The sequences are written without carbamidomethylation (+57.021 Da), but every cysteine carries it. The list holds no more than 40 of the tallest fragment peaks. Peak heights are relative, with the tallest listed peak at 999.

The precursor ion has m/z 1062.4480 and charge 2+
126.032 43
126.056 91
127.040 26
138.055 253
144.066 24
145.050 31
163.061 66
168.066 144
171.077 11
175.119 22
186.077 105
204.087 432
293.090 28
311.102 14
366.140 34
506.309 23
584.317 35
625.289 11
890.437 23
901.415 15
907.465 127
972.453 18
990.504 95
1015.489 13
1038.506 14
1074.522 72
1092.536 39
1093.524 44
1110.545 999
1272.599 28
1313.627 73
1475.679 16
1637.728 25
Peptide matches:
1. N(HexNAc2Hex5)GTEFAIR - 90%
Mods: an N-glycan of composition HexNAc2Hex5 on N1; Calculated mass: 2122.8788 Da; Precursor error: +1.2 ppm; Matched intensity: 76%; Species: Exaiptasia diaphana
Fragment matches:
126.032 43 ?
126.056 91 ?
127.040 26 ?
138.055 253 HexNAc fragment
144.066 24 HexNAc fragment
145.050 31 ?
163.061 66 ?
168.066 144 HexNAc-2H2O
171.077 11 ?
175.119 22 y_1
186.077 105 HexNAc-H2O
204.087 432 HexNAc
293.090 28 ?
311.102 14 ?
366.140 34 HexHexNAc
506.309 23 y_4
584.317 35 ?
625.289 11 ?
890.437 23 ?
901.415 15 ?
907.465 127 Y0
972.453 18 ?
990.504 95 ?
1015.489 13 ?
1038.506 14 ?
1074.522 72 ?
1092.536 39 ?
1093.524 44 ?
1110.545 999 Y1
1272.599 28 ?
1313.627 73 Y2
1475.679 16 Y3
1637.728 25 Y4

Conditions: The biological source of the sample is Exaiptasia diaphana. The sample: material: whole anemones; extract: TiO2 phosphopeptide enrichment after high pH fractionation. The proteins were cleaved with trypsin. Processing: isotope clusters collapsed and converted to charge 1; other peaks left as measured.